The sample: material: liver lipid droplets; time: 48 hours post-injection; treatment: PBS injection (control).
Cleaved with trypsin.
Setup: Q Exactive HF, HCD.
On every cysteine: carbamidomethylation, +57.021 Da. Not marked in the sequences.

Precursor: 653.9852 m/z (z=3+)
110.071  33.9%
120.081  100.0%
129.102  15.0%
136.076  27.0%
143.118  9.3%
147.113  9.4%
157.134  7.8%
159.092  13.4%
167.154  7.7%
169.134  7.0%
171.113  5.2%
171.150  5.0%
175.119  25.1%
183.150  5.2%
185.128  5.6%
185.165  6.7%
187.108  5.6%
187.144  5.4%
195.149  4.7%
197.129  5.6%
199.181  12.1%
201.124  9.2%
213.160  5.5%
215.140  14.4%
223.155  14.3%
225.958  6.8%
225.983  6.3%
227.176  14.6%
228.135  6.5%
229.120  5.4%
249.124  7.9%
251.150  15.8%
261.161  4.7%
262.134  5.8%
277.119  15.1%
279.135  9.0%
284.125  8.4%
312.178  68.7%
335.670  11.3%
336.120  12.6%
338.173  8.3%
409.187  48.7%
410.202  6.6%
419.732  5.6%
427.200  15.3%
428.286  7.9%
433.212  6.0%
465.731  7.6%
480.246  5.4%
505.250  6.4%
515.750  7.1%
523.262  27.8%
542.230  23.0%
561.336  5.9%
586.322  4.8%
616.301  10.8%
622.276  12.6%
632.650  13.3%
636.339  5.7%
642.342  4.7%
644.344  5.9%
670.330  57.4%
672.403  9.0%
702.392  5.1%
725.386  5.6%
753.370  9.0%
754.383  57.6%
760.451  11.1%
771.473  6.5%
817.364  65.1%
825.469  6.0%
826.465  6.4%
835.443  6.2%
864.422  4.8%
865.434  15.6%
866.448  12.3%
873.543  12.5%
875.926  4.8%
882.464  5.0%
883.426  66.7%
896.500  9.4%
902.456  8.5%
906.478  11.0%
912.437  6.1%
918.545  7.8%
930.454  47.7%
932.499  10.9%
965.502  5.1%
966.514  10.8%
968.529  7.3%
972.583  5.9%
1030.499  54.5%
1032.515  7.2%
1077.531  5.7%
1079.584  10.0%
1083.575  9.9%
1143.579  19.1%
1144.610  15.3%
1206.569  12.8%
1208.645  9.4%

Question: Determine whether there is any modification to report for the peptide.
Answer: Affirmative: oxidation on M7.

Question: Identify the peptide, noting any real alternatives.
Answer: HINSAFM[Oxidation]IFEVLDDHR
ID confidence: near certain

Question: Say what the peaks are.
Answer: 110.07 = Imm-H, 120.08 = Imm-F, 175.12 = y1+, 185.17 = VL-CO internal, 201.12 = EV-CO internal, 213.16 = VL internal, 223.16 = a2+, 228.14 = IN internal, 229.12 = EV internal, 249.12 = FE-CO internal, 251.15 = b2+, 261.16 = IF internal, 262.13 = b5++, 277.12 = FE internal, 312.18 = y2+, 335.67 = b6++, 409.19 = b7++, 427.20 = y3+, 433.21 = y7-H2O++, 465.73 = b8++, 505.25 = b5-H2O+, 515.75 = y8++, 523.26 = b5+, 542.23 = y4+, 632.65 = prec-CH4SO+++, 670.33 = b6+, 753.37 = b7-CH4SO+, 754.38 = y6+, 817.36 = b7+, 866.45 = b8-CH4SO+, 883.43 = y7+, 902.46 = a8+, 912.44 = b8-H2O+, 930.45 = b8+, 1030.50 = y8+, 1077.53 = b9+, 1143.58 = y9+, 1206.57 = b10+

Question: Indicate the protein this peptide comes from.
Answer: Acyl-coenzyme A thioesterase 11 (F2P81_001127, A0A6A4TWF8), residues 799 to 814 (shared; other genes: 2).

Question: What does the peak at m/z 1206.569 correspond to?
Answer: m/z 1206.569 is labelled b10+, which refers to the first 10 residues (HINSAFMIFE), charge 1+.

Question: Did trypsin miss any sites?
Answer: Missed sites: 0.

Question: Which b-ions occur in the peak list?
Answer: b2, b5, b6, b7, b8, b9 and b10.